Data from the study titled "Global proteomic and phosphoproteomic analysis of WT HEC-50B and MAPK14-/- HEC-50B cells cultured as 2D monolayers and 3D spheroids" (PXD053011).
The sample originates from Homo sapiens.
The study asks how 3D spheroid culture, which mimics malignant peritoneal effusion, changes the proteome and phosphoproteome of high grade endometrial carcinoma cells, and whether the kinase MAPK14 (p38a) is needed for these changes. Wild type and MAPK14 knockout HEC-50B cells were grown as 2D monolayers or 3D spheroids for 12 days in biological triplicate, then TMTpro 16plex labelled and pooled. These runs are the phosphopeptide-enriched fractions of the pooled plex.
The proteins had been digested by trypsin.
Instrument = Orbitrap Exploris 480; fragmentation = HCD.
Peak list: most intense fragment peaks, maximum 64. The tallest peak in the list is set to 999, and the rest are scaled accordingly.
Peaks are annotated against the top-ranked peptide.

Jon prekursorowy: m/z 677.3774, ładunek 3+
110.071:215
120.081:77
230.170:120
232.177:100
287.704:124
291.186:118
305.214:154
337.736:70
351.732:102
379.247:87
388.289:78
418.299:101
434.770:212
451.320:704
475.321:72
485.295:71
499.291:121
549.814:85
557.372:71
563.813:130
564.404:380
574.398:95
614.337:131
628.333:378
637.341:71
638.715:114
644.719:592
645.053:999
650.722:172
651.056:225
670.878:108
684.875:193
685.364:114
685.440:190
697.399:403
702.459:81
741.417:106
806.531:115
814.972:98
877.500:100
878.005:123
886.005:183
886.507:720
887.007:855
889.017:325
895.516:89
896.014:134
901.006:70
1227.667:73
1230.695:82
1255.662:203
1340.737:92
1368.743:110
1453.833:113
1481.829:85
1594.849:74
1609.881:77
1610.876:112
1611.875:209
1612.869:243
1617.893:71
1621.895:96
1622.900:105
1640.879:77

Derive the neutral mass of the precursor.
With 1.00728 as the proton mass, (m/z − 1.00728) × 3 = 2029.110 Da.

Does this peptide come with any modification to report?
Yes (a TMTpro tag on the N-terminus, phosphorylation on S5 and a TMTpro tag on K11).

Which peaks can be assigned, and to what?
451.320 (y1) | 564.404 (y2) | 806.531 (y4) | 418.299 (b1) | 574.398 (b2) | 287.704 (b2++) | 702.459 (b3) | 351.732 (b3++) | 1230.695 (y8-H3PO4) | 557.372 (b2-NH3) | 434.770 (b5-H3PO4++) | 499.291 (b6-H3PO4++) | 563.813 (b7-H3PO4++) | 1255.662 (b8-H3PO4) | 628.333 (b8-H3PO4++) | 1368.743 (b9-H3PO4) | 684.875 (b9-H3PO4++) | 1481.829 (b10-H3PO4) | 741.417 (b10-H3PO4++) | 644.719 (p-H3PO4+++) | 305.214 (whole tag) | 645.053 (p-H3PO4+++ M+1)

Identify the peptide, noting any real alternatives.
- [TMTpro]-IRQPS[Phospho]EEEIIK[TMTpro]: high

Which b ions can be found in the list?
b1, b2 and b3.

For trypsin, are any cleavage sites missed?
The sequence shows 1: after R2.

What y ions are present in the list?
y1, y2 and y4.

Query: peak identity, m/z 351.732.
For m/z 351.732, the assignment is b3++: the first 3 residues (IRQ), charge 2+.